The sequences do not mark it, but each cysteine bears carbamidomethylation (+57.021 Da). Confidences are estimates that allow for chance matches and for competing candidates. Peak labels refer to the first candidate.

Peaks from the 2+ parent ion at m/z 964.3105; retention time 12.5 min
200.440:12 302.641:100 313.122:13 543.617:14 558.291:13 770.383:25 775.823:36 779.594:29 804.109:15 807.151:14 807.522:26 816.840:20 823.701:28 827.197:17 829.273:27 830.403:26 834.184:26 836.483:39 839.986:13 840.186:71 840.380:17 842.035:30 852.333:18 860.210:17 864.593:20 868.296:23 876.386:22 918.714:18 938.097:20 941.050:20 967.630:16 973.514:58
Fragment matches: -
Best hit: not identified
Measured neutral mass: 1926.606 Da

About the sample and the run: Source organism: Echinococcus multilocularis. Recorded for this sample: material: metacestode vesicle tissue; method: nanoLC C18, Q Exactive, data-dependent label-free. Peptides were generated by digestion with trypsin. Which fragmentation method? HCD.